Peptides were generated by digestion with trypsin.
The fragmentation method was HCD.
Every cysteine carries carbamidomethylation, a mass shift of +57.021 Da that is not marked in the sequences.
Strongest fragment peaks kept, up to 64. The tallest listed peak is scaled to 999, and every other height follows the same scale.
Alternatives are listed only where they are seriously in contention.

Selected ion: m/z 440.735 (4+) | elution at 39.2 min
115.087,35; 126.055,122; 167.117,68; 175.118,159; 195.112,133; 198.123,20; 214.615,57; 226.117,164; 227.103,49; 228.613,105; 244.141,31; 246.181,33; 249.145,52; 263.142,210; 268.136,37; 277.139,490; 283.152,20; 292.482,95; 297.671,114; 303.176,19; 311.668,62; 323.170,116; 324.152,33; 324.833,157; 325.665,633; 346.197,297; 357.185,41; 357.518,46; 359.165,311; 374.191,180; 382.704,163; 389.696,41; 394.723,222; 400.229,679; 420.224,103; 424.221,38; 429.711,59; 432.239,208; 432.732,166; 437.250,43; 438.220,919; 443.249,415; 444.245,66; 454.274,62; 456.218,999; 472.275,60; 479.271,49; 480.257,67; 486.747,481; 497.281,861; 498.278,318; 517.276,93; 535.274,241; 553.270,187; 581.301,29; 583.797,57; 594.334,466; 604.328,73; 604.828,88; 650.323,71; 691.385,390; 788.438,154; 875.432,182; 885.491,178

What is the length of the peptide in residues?
Peptide length = 16 residues.

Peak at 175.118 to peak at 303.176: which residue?
It works out to 128.058, which fits glutamine (Q) (residue mass 128.059).

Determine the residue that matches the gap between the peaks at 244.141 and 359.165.
The residue matching the gap of 115.024 is aspartate (D), residue mass 115.027.

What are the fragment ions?
175.118 → y1
303.176 → y2
400.229 → y3
497.281 → y4
249.145 → y4++
594.334 → y5
297.671 → y5++
691.385 → y6
346.197 → y6++
788.438 → y7
394.723 → y7++
885.491 → y8
443.249 → y8++
604.328 → y11++
244.141 → b2
359.165 → b3
456.218 → b4
228.613 → b4++
553.270 → b5
277.139 → b5++
650.323 → b6
325.665 → b6++
374.191 → b7++
875.432 → b8
438.220 → b8++
486.747 → b9++
535.274 → b10++
583.797 → b11++
479.271 → y4-H2O
480.257 → y4-NH3
268.136 → b5-H2O++
429.711 → b8-NH3++
167.117 → int PP-CO
195.112 → int PP
198.123 → int PQ-CO
226.117 → int PQ
323.170 → int PPQ
420.224 → int PPPQ
517.276 → int PPPPQ
604.828 → y11++ isotope

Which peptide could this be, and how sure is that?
{"SRDPPPPQPPPPPPQR": "99%"}

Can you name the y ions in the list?
y1, y2, y3, y4, y5, y6, y7, y8 and y11.